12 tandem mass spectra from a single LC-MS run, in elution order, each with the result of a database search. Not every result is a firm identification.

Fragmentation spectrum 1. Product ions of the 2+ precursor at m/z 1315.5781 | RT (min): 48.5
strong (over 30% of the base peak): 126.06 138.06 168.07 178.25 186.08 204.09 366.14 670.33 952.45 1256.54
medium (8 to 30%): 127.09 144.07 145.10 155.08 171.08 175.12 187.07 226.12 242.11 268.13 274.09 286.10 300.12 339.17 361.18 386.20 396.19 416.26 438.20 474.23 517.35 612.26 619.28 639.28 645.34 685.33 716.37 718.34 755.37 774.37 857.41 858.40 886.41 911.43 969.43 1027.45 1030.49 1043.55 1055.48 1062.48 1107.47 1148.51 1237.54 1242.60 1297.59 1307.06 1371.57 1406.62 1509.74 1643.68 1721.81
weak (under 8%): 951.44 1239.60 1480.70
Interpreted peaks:
- 175.12: y(1)
- 416.26: y(4)
- 645.34: y(6)
- 774.37: y(7)
- 858.40: b(8)
- 911.43: y(8)
- 969.43: b(9)-H2O
- 1027.45: y(19)^2
- 1107.47: y(20)^2
- 1256.54: y(11)
- 1371.57: y(12)
- 1643.68: y(15)
Possible identities: {"TLSDC[Carbamidomethyl]PALEGSQN[Deamidated]GC[Carbamidomethyl]QHENDAAVR": 0.90}
Calculated mass: 2629.1133 Da
Protein: Lysyl oxidase homolog 4 (LOXL4, Q96JB6)
Position in protein: 386-409
Species: Homo sapiens

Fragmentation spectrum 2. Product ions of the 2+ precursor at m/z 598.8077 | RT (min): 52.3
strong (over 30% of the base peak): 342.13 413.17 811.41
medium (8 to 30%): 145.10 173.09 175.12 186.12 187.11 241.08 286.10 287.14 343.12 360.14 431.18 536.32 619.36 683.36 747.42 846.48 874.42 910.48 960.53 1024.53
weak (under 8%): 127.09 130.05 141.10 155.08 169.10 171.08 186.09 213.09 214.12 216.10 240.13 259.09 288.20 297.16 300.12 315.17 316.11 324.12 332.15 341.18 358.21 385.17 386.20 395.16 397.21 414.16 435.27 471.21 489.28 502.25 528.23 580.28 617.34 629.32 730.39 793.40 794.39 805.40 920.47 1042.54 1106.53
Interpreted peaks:
- 145.10: a(2)
- 155.08: b(2)-H2O
- 173.09: b(2)
- 175.12: y(1)
- 287.14: b(3)
- 288.20: y(2)
- 358.21: a(4)
- 386.20: b(4)
- 397.21: y(6)-H2O^2
- 435.27: y(3)
- 536.32: y(4)
- 619.36: y(5)-CH4SO
- 683.36: y(5)
- 747.42: y(6)-CH4SO
- 793.40: y(6)-H2O
- 794.39: y(6)-NH3
- 811.41: y(6)
- 846.48: y(7)-CH4SO
- 910.48: y(7)
- 960.53: y(8)-CH4SO
- 1024.53: y(8)
Possible identities: {"TANVQM[Oxidation]TFLR": 0.99}
Calculated mass: 1195.6019 Da
Protein: Collagen alpha-1(II) chain (COL2A1, P02458)
Position in protein: 1370-1379
Species: Homo sapiens

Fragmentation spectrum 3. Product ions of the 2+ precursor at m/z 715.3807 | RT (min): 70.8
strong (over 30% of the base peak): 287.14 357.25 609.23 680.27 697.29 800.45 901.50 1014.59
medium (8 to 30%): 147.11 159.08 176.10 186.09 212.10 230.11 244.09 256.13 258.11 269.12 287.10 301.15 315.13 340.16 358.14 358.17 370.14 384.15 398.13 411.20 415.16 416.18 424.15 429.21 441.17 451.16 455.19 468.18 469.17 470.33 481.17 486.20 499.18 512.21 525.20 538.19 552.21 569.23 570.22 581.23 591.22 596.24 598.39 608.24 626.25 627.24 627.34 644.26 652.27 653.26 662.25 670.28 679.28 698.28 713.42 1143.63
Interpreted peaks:
- 147.11: y(1)
- 159.08: b(2)
- 269.12: b(3)-H2O
- 287.14: b(3)
- 315.13: int GQQ[Deamidated]
- 357.25: y(3)
- 416.18: b(4)
- 470.33: y(4)
- 598.39: y(5)
- 627.34: y(11)-H2O^2
- 713.42: y(6)
- 800.45: y(7)
- 901.50: y(8)
- 1014.59: y(9)
- 1143.63: y(10)
Possible identities: {"TGQQ[Deamidated]LTSDQLPIK": 0.99}
Calculated mass: 1428.7460 Da
Protein: Target of Nesh-SH3 (ABI3BP, Q7Z7G0)
Position in protein: 1017-1029
Species: Homo sapiens

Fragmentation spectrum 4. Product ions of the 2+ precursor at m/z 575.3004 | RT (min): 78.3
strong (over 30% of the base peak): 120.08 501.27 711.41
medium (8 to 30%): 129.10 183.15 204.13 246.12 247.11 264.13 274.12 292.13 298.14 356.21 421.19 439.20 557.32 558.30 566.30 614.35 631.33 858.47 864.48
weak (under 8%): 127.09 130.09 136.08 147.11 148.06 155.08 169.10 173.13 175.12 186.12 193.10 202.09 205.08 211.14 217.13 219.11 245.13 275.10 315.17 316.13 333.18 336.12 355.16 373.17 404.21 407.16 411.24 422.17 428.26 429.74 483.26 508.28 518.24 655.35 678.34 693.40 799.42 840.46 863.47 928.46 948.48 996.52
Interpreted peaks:
- 120.08: immonium F
- 129.10: y(1)-H2O
- 130.09: y(1)-NH3
- 136.08: immonium Y
- 147.11: y(1)
- 169.10: int PA
- 183.15: int PL-CO
- 186.12: y(2)-H2O
- 204.13: y(2)
- 211.14: int PL
- 217.13: int FP-CO
- 245.13: int FP
- 264.13: a(2)
- 274.12: b(2)-H2O
- 275.10: b(2)-NH3
- 292.13: b(2)
- 298.14: int PAE
- 315.17: y(3)-H2O
- 333.18: y(3)
- 355.16: int PAEG
- 356.21: y(7)^2
- 404.21: y(4)
- 421.19: b(3)-H2O
- 422.17: b(3)-NH3
- 429.74: y(8)^2
- 439.20: b(3)
- 483.26: y(5)-H2O
- 501.27: y(5)
- 508.28: int PLPAE
- 518.24: b(4)-H2O
- 566.30: p-H2O^2
- 614.35: y(6)
- 631.33: b(5)-H2O
- 693.40: y(7)-H2O
- 711.41: y(7)
- 799.42: b(7)-H2O
- 840.46: y(8)-H2O
- 858.47: y(8)
- 928.46: b(8)-H2O
Possible identities: {"QYFPLPAEGK": 0.99}
Calculated mass: 1148.5866 Da
Protein: Target of Nesh-SH3 (ABI3BP, Q7Z7G0)
Position in protein: 71-80
Species: Homo sapiens

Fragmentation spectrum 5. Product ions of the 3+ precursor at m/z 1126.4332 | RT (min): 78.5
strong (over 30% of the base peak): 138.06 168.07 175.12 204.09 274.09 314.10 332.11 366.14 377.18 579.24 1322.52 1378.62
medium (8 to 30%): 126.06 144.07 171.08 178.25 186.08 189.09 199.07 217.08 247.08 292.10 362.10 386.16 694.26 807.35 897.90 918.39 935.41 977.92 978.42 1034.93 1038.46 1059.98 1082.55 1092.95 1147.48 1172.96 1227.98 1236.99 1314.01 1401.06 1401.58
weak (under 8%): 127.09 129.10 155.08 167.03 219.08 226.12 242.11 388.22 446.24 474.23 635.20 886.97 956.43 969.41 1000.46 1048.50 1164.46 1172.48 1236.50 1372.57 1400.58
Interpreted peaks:
- 175.12: y(1)
- 189.09: a(2)
- 199.07: b(2)-H2O
- 217.08: b(2)
- 314.10: b(3)-H2O
- 332.11: b(3)
- 362.10: int DMD
- 377.18: y(3)
- 579.24: y(5)
- 635.20: b(6)
- 694.26: y(6)
- 807.35: y(7)
- 897.90: y(15)^2
- 918.39: y(8)-NH3
- 935.41: y(8)
- 977.92: y(16)^2
- 978.42: y(16)^2 13C
- 1034.93: y(17)^2
- 1147.48: y(10)
- 1227.98: y(20)-NH3^2
- 1236.50: y(20)^2
- 1314.01: y(22)-NH3^2
- 1322.52: y(22)^2
Possible identities: {"DTDMDGVGDQC[Carbamidomethyl]DNC[Carbamidomethyl]PLEH[Carbamidomethyl]NPDQLDSDSDR": 0.65, "DTDMDGVGDQC[Carbamidomethyl]DNC[Carbamidomethyl]PLE[Carbamidomethyl]HNPDQLDSDSDR": 0.05, "something else": 0.30}
Same sequence; the site is what is uncertain.

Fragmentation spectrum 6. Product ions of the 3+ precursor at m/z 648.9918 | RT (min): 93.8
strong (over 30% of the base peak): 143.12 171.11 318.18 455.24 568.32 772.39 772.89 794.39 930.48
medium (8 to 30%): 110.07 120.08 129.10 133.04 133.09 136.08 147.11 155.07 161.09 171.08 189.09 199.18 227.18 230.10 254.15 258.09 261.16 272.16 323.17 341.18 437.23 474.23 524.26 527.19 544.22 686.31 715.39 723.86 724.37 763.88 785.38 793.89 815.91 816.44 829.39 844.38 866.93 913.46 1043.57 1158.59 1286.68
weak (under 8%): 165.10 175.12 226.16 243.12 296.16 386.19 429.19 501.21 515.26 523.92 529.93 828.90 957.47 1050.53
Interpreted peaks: no assignments
Possible identities: unidentified

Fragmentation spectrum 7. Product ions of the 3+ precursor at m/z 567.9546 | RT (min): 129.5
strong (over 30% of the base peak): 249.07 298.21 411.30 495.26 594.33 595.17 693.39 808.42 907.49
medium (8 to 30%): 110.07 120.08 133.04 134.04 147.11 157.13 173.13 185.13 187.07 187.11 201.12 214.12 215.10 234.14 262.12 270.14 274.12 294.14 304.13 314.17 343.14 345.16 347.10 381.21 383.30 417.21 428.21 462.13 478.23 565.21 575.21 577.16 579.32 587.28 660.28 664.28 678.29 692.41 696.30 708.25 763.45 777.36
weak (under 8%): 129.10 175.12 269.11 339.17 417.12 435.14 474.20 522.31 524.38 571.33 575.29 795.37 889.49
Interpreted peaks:
- 120.08: immonium F
- 129.10: y(1)-H2O
- 133.04: immonium C(cam)
- 147.11: y(1)
- 173.13: a(2)
- 187.11: int VD-CO
- 201.12: b(2)
- 214.12: int VN
- 215.10: int VD
- 234.14: y(2)
- 262.12: int NF
- 270.14: b(3)-H2O
- 314.17: int VVD
- 381.21: y(3)
- 417.21: b(4)-H2O
- 428.21: int DVVN
- 478.23: y(4)-NH3
- 495.26: y(4)
- 594.33: y(5)
- 678.29: b(6)-H2O
- 693.39: y(6)
- 696.30: b(6)
- 777.36: b(7)-H2O
- 795.37: b(7)
- 808.42: y(7)
- 889.49: y(8)-H2O
- 907.49: y(8)
Possible identities: {"ISSFC[Carbamidomethyl]TVVDVVNFSK": 0.99}
Calculated mass: 1700.8444 Da
Protein: Fibromodulin (FMOD, Q06828)
Position in protein: 330-344
Species: Homo sapiens

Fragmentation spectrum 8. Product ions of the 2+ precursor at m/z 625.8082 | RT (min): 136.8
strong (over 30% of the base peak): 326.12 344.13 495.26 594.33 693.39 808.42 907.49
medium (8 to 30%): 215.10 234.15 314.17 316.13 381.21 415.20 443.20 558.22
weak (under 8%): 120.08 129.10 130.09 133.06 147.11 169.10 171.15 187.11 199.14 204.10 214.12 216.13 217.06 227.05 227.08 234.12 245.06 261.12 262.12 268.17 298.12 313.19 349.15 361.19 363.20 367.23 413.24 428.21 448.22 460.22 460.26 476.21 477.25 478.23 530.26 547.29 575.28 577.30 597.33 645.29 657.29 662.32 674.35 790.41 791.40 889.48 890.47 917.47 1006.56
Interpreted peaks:
- 129.10: y(1)-H2O
- 130.09: y(1)-NH3
- 147.11: y(1)
- 169.10: int SV-H2O
- 187.11: int SV
- 216.13: y(2)-H2O
- 234.15: y(2)
- 316.13: a(3)
- 326.12: b(3)-H2O
- 344.13: b(3)
- 415.20: a(4)
- 443.20: b(4)
- 790.41: y(7)-H2O
- 791.40: y(7)-NH3
- 808.42: y(7)
- 889.48: y(8)-H2O
- 890.47: y(8)-NH3
- 907.49: y(8)
Possible identities: {"C[Pyro-carbamidomethyl]LSVINLM[Oxidation]SSK": 0.30, "something else": 0.70}

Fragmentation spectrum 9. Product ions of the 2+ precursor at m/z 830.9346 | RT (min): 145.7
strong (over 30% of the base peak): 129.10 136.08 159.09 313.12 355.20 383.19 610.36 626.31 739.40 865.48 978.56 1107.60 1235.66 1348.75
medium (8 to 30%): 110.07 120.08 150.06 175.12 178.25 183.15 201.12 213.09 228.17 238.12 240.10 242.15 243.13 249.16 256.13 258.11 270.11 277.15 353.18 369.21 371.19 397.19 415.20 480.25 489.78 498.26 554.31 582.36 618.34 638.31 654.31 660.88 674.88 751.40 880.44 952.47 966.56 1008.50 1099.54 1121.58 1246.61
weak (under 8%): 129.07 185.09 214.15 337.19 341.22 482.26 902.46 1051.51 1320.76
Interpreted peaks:
- 136.08: immonium Y
- 150.06: y(1)
- 228.17: b(2)
- 238.12: int PSA-H2O
- 256.13: int PSA
- 270.11: int PDG
- 313.12: y(2)
- 353.18: int LEQ-H2O
- 355.20: int GLPS
- 369.21: int LPSA
- 371.19: int LEQ
- 383.19: int PDGL
- 480.25: b(5)-NH3
- 489.78: b(10)^2
- 498.26: int PSALE
- 554.31: b(11)^2
- 582.36: a(6)
- 610.36: b(6)
- 618.34: b(12)^2
- 626.31: int PSALEQ
- 674.88: b(13)^2
- 865.48: b(9)
- 978.56: b(10)
- 1051.51: y(9)
- 1107.60: b(11)
- 1235.66: b(12)
- 1320.76: a(13)
- 1348.75: b(13)
Possible identities: {"KVPDGLPSALEQLYM": 0.99}
Calculated mass: 1659.8542 Da
Protein: Fibromodulin (FMOD, Q06828)
Position in protein: 237-251
Species: Homo sapiens

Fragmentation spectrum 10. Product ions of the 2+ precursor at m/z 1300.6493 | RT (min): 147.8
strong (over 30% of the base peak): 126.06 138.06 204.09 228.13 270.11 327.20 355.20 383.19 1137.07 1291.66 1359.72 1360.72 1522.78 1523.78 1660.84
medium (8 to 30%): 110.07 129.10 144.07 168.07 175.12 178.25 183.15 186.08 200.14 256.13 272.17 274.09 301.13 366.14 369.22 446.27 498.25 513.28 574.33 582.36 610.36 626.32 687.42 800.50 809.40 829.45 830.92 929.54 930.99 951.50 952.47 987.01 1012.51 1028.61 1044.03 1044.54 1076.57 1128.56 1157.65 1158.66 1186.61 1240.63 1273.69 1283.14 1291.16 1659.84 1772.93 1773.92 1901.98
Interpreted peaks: no assignments
Possible identities: unidentified

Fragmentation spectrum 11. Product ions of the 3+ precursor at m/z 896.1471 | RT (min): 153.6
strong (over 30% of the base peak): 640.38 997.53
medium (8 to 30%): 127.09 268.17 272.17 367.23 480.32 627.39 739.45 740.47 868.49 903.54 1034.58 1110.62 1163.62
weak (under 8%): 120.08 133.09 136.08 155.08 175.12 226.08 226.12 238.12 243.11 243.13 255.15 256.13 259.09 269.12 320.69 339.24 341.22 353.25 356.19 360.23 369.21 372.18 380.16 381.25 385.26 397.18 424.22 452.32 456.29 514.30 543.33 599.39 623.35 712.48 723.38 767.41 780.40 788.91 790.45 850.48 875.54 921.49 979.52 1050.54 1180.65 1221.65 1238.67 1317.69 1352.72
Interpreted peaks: no assignments
Possible identities: unassigned

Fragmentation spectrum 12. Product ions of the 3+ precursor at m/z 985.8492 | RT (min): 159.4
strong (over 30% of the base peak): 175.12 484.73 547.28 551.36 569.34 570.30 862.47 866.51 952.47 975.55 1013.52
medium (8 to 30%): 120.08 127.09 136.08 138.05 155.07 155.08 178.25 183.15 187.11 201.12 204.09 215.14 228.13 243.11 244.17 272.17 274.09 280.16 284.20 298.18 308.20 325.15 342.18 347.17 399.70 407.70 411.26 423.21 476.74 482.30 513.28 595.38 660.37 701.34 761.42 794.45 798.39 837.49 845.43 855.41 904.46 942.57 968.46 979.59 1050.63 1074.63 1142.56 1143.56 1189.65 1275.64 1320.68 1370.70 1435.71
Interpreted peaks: no assignments
Possible identities: no reliable match

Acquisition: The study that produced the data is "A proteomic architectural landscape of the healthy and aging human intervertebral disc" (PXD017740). The sample material stems from Homo sapiens. Experimental condition: material: intervertebral disc; extract: 4M guanidine hydrochloride extract, tryptic peptides; fraction: high pH reversed-phase fraction 2. Proteins were digested with trypsin. The peptide ions were fragmented by HCD; the mass spectrometer was Orbitrap Fusion Lumos.